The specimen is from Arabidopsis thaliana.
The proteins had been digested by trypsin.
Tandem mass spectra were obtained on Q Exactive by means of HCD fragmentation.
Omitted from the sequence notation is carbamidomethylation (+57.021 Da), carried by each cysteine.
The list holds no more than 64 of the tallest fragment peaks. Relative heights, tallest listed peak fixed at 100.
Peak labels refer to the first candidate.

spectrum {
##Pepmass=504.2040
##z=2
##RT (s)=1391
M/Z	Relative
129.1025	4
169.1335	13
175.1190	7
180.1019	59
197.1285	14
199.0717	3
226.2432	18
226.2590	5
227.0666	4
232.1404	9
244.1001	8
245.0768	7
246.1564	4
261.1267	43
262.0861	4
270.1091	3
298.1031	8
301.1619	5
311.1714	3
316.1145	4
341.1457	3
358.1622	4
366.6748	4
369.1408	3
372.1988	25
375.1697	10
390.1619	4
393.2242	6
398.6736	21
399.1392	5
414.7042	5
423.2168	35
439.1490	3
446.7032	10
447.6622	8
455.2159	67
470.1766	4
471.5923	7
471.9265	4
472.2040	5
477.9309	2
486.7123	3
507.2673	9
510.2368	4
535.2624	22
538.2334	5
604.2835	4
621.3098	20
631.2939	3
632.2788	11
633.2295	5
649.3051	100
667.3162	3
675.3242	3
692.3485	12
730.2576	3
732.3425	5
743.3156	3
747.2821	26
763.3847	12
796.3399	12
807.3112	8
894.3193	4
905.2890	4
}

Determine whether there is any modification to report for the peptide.
Yes, oxidation on M2 and phosphorylation on S6.

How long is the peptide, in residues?
A total of 8 residues.

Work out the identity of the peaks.
175.1190 -> y1 +R | 232.1404 -> y2 +G | 399.1392 -> y3 +S(ph) | 470.1766 -> y4 +A | 747.2821 -> y6 +NY | 894.3193 -> y7 +M(ox) | 447.6622 -> y7^2 | 261.1267 -> b2 +LM(ox) | 375.1697 -> b3 +N | 538.2334 -> b4 +Y | 301.1619 -> y3-H3PO4 | 372.1988 -> y4-H3PO4 | 535.2624 -> y5-H3PO4 | 649.3051 -> y6-H3PO4 | 730.2576 -> y6-NH3 | 796.3399 -> y7-H3PO4 | 398.6736 -> y7-H3PO4^2 | 439.1490 -> y7-NH3^2 | 197.1285 -> b2-CH4SO | 311.1714 -> b3-CH4SO | 510.2368 -> a4 | 455.2159 -> precursor-H3PO4^2 | 472.2040 -> precursor-CH4SO^2 | 262.0861 -> int M(ox)N

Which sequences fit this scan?
LM(ox)NYAS(ph)GR
How sure: 99%
Apparently also in the isolation window: EDAANNFAR, 2+, precursor 504.23. Ions: 245.0768 -> b2 | 246.1564 -> y2 | 316.1145 -> b3 | 393.2242 -> y3 | 507.2673 -> y4 | 621.3098 -> y5 | 692.3485 -> y6 | 763.3847 -> y7